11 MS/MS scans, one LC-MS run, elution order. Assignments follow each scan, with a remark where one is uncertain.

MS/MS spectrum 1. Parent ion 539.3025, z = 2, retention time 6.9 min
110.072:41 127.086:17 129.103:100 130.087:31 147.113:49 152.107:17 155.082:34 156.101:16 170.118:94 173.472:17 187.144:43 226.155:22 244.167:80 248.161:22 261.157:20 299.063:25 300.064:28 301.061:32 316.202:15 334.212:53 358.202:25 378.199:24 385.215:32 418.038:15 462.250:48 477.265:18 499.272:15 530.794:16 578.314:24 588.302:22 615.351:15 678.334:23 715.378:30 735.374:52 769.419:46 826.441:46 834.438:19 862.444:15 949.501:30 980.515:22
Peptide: KK[+86.0368]FTENPK [more likely than not, 75%] or K[+86.0368]KFTENPK [less likely, 10%]
Annotated peaks for the first candidate:
129.103  y1-H2O+
130.087  y1-NH3+
147.113  y1+
226.155  y2-H2O+
244.167  y2+
530.794  precursor-NH3++
588.302  y5+
735.374  y6+
834.438  b6+
949.501  y7+

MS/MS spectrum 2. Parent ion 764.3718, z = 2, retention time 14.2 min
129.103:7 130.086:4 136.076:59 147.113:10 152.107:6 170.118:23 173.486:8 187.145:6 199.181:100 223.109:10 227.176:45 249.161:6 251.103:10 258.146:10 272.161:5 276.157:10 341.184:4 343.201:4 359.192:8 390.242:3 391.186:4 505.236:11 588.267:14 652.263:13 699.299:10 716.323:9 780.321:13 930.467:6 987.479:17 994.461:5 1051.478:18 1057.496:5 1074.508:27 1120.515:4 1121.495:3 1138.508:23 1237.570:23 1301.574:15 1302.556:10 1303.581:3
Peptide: LIYSGK[+86.0368]QM[+15.9949]NDEK [highly likely, 90%]
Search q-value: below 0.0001
Annotated peaks:
129.103  y1-H2O+
130.086  y1-NH3+
136.076  Y immonium
147.113  y1+
199.181  a2+
223.109  YS-CO internal
227.176  b2+
251.103  YS internal
258.146  y2-H2O+
272.161  GK[+86.0368] internal
276.157  y2+
341.184  SGK[+86.0368]-H2O internal
343.201  K[+86.0368]Q internal
359.192  SGK[+86.0368] internal
390.242  b3+
391.186  y3+
588.267  y5-CH4SO+
652.263  y5+
716.323  y6-CH4SO+
780.321  y6+
987.479  y8-CH4SO+
994.461  y7+
1051.478  y8+
1074.508  y9-CH4SO+
1138.508  y9+
1237.570  y10-CH4SO+
1301.574  y10+

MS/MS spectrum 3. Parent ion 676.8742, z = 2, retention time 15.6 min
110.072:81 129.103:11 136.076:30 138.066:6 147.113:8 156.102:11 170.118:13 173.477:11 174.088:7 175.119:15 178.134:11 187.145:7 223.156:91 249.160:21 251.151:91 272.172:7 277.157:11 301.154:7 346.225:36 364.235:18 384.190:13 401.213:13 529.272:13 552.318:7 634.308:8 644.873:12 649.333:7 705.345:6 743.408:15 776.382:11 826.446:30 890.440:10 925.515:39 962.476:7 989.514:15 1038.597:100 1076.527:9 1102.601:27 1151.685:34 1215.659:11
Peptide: HLLVM[+15.9949]K[+86.0368]GAPER [highly likely, 90%]
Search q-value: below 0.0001
Annotated peaks:
110.072  H immonium
175.119  y1+
223.156  a2+
251.151  b2+
346.225  b3-H2O+
364.235  b3+
384.190  y3-NH3+
401.213  y3+
529.272  y5+
644.873  precursor-CH4SO++
743.408  y6+
826.446  y7-CH4SO+
890.440  y7+
925.515  y8-CH4SO+
989.514  y8+
1038.597  y9-CH4SO+
1102.601  y9+
1151.685  y10-CH4SO+
1215.659  y10+

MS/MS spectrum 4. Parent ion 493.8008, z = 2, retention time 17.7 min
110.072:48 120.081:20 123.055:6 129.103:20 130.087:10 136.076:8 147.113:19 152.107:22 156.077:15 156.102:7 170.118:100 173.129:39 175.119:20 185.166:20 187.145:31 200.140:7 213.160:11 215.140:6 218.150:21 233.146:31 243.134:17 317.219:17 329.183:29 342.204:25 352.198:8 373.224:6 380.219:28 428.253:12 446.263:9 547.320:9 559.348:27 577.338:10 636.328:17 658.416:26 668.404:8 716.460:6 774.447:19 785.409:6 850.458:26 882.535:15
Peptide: NK[+86.0368]VLEVAK [highly likely, 90%]
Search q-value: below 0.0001
Annotated peaks:
129.103  y1-H2O+
130.087  y1-NH3+
147.113  y1+
200.140  y2-H2O+
218.150  y2+
317.219  y3+
329.183  b2+
342.204  VLE internal
428.253  b3+
446.263  y4+
559.348  y5+
658.416  y6+

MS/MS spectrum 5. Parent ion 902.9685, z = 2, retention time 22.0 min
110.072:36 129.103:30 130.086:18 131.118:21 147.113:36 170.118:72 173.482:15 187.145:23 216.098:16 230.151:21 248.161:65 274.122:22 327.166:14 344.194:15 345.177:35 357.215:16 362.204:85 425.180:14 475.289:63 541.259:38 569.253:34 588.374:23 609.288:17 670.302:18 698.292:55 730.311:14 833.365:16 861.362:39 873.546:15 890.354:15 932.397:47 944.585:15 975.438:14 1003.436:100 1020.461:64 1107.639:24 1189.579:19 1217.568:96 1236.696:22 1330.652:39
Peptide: LC[+57.0215]TGHEYAAK[+86.0368]IINTK [highly likely, 90%]
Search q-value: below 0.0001
Annotated peaks:
110.072  H immonium
129.103  y1-H2O+
130.086  y1-NH3+
147.113  y1+
216.098  NT internal
230.151  y2-H2O+
248.161  y2+
274.122  b2+
344.194  y3-H2O+
345.177  y3-NH3+
357.215  AAK[+86.0368] internal
362.204  y3+
425.180  TGHE internal
475.289  y4+
541.259  a5+
569.253  b5+
588.374  y5+
609.288  b10++
670.302  a6+
698.292  b6+
833.365  a7+
861.362  b7+
873.546  y7+
932.397  b8+
944.585  y8+
975.438  a9+
1003.436  b9+
1107.639  y9+
1189.579  a10+
1217.568  b10+
1236.696  y10+
1330.652  b11+

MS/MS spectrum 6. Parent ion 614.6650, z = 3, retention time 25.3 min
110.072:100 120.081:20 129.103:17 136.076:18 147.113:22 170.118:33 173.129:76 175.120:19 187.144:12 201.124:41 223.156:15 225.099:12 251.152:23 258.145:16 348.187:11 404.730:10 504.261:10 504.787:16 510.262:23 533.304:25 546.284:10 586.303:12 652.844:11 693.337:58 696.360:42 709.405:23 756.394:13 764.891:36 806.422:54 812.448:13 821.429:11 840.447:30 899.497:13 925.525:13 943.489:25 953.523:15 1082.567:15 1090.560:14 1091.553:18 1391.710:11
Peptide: SLLHSK[+86.0368]FHLC[+57.0215]SVATR [highly likely, 90%]
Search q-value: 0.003
Peptide ends: one end was not made by the enzyme
Annotated peaks:
110.072  H immonium
120.081  F immonium
173.129  a2+
175.120  y1+
201.124  b2+
223.156  LH-CO internal
225.099  HS internal
251.152  LH internal
258.145  SVA internal
510.262  y12+++
533.304  y5+
586.303  HSK[+86.0368]F internal
652.844  y10++
693.337  y6+
696.360  y11++
764.891  y12++
806.422  y7+
821.429  y13++
899.497  b7+
943.489  y8+
1090.560  y9+
1391.710  y11+

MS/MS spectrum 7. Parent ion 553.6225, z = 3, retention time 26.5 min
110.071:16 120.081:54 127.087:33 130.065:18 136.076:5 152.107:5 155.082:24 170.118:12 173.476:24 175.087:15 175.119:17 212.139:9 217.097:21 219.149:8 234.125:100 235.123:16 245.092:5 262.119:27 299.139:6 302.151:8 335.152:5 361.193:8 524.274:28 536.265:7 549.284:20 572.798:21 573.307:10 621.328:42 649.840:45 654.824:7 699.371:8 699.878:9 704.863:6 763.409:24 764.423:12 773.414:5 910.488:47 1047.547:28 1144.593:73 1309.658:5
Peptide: NFVGPPHFK[+86.0368]TIC[+57.0215]R [highly likely, 90%]
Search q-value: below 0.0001
Annotated peaks:
110.071  H immonium
120.081  F immonium
127.087  GP-CO internal
155.082  GP internal
175.119  y1+
234.125  a2+
245.092  b2-NH3+
262.119  b2+
335.152  y2+
361.193  b3+
524.274  y7++
549.284  y4+
572.798  y8++
621.328  y9++
649.840  y10++
699.371  y11++
699.878  y11++ M+1
763.409  y5+
910.488  y6+
1047.547  y7+
1144.593  y8+

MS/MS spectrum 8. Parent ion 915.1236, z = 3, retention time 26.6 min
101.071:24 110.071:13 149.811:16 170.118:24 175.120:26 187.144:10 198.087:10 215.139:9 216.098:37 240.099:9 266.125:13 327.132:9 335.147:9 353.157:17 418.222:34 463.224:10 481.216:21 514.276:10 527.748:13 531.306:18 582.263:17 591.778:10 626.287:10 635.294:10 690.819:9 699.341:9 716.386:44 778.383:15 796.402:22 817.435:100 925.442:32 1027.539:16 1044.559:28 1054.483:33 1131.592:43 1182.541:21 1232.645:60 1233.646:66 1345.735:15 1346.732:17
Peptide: SQHQTK[+86.0368]EEQSQITSQVTGQIGWR picked at isotope +1 [highly likely, 90%]
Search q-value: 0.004
Annotated peaks:
101.071  Q immonium
110.071  H immonium
175.120  y1+
187.144  IT-CO internal
198.087  b2-H2O+
215.139  IT internal
216.098  b2+
266.125  QH internal
335.147  b3-H2O+
353.157  b3+
418.222  y3+
463.224  b7++
481.216  b4+
514.276  y4-NH3+
527.748  b8++
531.306  y4+
582.263  b5+
591.778  b9++
626.287  b10-H2O++
635.294  b10++
716.386  y6+
778.383  b6-H2O+
796.402  b6+
817.435  y7+
925.442  b7+
1027.539  y9-NH3+
1044.559  y9+
1054.483  b8+
1131.592  y10+
1182.541  b9+
1232.645  y11+
1233.646  y11+ M+1
1345.735  y12+
1346.732  y12+ M+1

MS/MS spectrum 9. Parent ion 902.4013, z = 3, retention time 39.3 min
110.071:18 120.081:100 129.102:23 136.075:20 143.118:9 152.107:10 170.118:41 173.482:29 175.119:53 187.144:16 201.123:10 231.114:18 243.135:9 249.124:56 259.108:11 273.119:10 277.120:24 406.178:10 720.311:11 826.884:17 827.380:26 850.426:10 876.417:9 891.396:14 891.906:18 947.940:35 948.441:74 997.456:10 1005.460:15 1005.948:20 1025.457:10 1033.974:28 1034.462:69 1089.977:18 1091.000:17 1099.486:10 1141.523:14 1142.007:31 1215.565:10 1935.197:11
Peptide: EFFSQGDLEK[+86.0368]AMGNRPMEMMDR [less likely, 25%] or something else [more likely than not, 75%]
Annotated peaks:
120.081  F immonium
175.119  y1+
243.135  LE internal
249.124  a2+
259.108  b2-H2O+
273.119  y2-NH3+
277.120  b2+
406.178  b3-H2O+
826.884  y13++
827.380  y13++ M+1
891.396  y14++
891.906  y14++ M+1
947.940  y15++
948.441  y15++ M+1
1005.460  y16++
1025.457  y17-NH3++
1033.974  y17++
1141.523  y19++

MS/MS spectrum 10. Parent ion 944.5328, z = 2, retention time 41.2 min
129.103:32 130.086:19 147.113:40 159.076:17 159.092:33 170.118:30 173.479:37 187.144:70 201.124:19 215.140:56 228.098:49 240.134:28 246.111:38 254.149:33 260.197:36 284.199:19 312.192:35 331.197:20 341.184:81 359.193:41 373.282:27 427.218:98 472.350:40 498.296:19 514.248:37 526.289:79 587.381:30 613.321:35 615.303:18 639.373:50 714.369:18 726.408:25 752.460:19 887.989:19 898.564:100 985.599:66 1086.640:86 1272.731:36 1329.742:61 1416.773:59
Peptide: LTGSLSGWTSPK[+86.0368]DVILK [highly likely, 90%]
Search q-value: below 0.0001
Annotated peaks:
129.103  y1-H2O+
130.086  y1-NH3+
147.113  y1+
159.076  TG internal
159.092  W immonium
187.144  a2+
201.124  SL internal
215.140  b2+
228.098  TGS-H2O internal
246.111  TGS internal
254.149  b3-H2O+
260.197  y2+
284.199  PK[+86.0368]-CO internal
312.192  PK[+86.0368] internal
331.197  a4+
341.184  b4-H2O+
359.193  b4+
373.282  y3+
427.218  PK[+86.0368]D internal
472.350  y4+
526.289  PK[+86.0368]DV internal
587.381  y5+
639.373  PK[+86.0368]DVI internal
752.460  PK[+86.0368]DVIL internal
887.989  y16++
898.564  y7+
985.599  y8+
1086.640  y9+
1272.731  y10+
1329.742  y11+
1416.773  y12+

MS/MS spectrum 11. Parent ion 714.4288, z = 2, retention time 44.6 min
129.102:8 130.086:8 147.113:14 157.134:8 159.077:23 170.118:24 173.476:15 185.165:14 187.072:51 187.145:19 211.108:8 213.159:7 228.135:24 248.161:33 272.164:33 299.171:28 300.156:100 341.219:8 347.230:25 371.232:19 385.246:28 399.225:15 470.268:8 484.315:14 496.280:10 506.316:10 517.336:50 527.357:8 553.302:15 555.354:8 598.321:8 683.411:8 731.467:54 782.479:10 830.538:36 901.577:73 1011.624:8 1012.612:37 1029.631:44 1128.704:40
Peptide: DAIVQAVK[+86.0368]GLVTK [highly likely, 90%]
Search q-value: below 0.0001
Annotated peaks:
129.102  y1-H2O+
130.086  y1-NH3+
147.113  y1+
159.077  a2+
185.165  IV-CO internal
187.072  b2+
213.159  IV internal
228.135  VQ internal
248.161  y2+
272.164  a3+
299.171  VQA internal
300.156  b3+
341.219  IVQ internal
347.230  y3+
371.232  a4+
385.246  AVK[+86.0368] internal
399.225  b4+
484.315  VK[+86.0368]GL internal
506.316  y9-H2O++
517.336  y5+
598.321  b6+
731.467  y6+
830.538  y7+
901.577  y8+
1011.624  y9-H2O+
1012.612  y9-NH3+
1029.631  y9+
1128.704  y10+

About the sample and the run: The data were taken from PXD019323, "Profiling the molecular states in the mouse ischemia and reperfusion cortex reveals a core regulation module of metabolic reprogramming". organism=Mus musculus. Brain tissue lysed in 8 M urea, reduced, alkylated, trypsin digested; lactylpeptides enriched with pan anti-lactyllysine antibody beads; nanoLC (EASY-nLC 1000, 15 cm C18) on Q Exactive Plus, DDA top 12. Protease for the digest: trypsin. The instrument in this experiment was Q Exactive Plus; ions were fragmented by HCD.